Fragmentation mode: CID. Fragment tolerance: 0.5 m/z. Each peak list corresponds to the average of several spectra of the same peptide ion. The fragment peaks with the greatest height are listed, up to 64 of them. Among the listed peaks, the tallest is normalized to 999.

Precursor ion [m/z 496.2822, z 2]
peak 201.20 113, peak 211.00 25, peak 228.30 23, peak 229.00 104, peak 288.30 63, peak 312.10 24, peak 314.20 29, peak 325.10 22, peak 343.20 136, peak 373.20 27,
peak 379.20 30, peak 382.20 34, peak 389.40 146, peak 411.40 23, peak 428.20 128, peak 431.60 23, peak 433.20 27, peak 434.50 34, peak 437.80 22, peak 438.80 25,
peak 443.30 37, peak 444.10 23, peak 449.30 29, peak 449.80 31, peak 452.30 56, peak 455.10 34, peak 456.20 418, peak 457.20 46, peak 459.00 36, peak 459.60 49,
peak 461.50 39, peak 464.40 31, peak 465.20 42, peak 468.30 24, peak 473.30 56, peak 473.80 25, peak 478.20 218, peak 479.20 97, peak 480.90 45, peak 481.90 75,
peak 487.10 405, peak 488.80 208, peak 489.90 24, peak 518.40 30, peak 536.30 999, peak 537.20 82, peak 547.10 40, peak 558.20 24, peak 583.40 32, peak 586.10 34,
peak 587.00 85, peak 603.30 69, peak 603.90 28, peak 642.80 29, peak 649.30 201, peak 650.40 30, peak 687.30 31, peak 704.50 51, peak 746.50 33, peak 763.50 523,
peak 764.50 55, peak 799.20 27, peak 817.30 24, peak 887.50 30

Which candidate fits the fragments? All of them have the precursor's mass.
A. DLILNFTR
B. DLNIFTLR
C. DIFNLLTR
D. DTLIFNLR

Answer: B

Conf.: 99%
Identified fragments:
mz,ion
201.20,a2
229.00,b2
288.30,y2
343.20,b3
389.40,y3
428.20,a4
456.20,b4
457.20,b4 isotope
487.10,parent-H2O^2+
518.40,y4-H2O
536.30,y4
537.20,y4 isotope
603.30,b5
649.30,y5
650.40,y5 isotope
687.30,b6-NH3
704.50,b6
763.50,y6
764.50,y6 isotope